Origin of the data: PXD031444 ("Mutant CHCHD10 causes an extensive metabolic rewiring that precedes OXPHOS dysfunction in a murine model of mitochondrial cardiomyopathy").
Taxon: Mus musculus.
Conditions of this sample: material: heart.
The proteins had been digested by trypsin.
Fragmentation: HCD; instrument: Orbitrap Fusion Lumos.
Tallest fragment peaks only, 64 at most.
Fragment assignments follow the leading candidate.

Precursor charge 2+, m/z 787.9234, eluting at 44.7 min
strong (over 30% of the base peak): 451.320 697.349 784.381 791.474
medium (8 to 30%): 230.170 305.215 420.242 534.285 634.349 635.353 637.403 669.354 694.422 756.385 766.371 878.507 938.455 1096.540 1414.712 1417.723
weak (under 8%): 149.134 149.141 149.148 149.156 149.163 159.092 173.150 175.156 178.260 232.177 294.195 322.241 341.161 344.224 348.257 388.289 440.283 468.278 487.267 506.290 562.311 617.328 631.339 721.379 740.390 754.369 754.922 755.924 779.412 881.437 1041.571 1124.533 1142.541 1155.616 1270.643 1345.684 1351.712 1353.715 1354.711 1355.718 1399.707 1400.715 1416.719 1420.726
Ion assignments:
m/z 451.320: y1
m/z 637.403: y2
m/z 694.422: y3
m/z 791.474: y4
m/z 878.507: y5
m/z 1041.571: y6
m/z 1155.616: y7
m/z 420.242: b1
m/z 534.285: b2
m/z 697.349: b3
m/z 784.381: b4
m/z 881.437: b5
m/z 938.455: b6
m/z 1124.533: b7
m/z 766.371: b4-H2O
m/z 506.290: a2
m/z 669.354: a3
m/z 756.385: a4
m/z 1096.540: a7
m/z 779.412: parent-NH3++
m/z 341.161: PGW internal
m/z 159.092: Imm-W
m/z 305.215: intact tag
Proposed peptide: [TMTpro]-DNYSPGWK[TMTpro] - fairly high, 90%
PTMs: a TMTpro tag on the N-terminus and a TMTpro tag on K8
Elemental formula: C60[13C]14H109N13[15N]4O20
Theoretical neutral mass: 1573.8386 Da
Matched intensity: 69%
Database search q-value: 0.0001
Protein match: Bifunctional glutamate/proline--tRNA ligase (Eprs1, Q8CGC7)
Position in protein: 1347-1354
Organism: Mus musculus
Precursor neutral mass: 1573.832 Da
Order not fixed by the main ion series: none